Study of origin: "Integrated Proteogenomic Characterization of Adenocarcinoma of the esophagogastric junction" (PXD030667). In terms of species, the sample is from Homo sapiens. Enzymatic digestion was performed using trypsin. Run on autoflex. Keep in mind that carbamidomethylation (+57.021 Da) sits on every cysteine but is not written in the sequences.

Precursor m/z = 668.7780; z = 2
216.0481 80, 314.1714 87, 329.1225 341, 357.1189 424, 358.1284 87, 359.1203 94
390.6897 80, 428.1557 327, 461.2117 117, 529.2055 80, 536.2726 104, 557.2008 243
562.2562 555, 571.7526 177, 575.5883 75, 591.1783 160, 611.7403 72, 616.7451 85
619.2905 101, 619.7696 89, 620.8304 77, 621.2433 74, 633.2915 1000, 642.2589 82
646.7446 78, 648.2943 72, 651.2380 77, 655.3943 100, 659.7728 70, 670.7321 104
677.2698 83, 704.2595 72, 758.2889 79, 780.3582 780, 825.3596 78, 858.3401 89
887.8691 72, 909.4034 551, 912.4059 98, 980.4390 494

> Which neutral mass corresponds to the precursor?
Neutral mass = 2 × (m/z − 1.00728) = 1335.541 Da.

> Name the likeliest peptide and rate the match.
Y(+79.97)LAEFATGNDR
How sure: very strong, 99%

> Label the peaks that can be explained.
y4 (461.21), y5 (562.26), y6 (633.29), y7 (780.36), y8 (909.40), y9 (980.44), b2 (357.12), b3 (428.16), b4 (557.20), b5 (704.26), b7-H2O (858.34), a2 (329.12), a4 (529.21), p-H2O++ (659.77), internal LAE (314.17)

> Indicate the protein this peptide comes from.
14-3-3 protein epsilon (YWHAE, P62258), residues 131 to 141.

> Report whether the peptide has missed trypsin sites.
No site was missed.

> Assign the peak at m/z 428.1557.
The ion observed at m/z 428.1557 is b3. It represents the first 3 residues (YLA), charge 1+.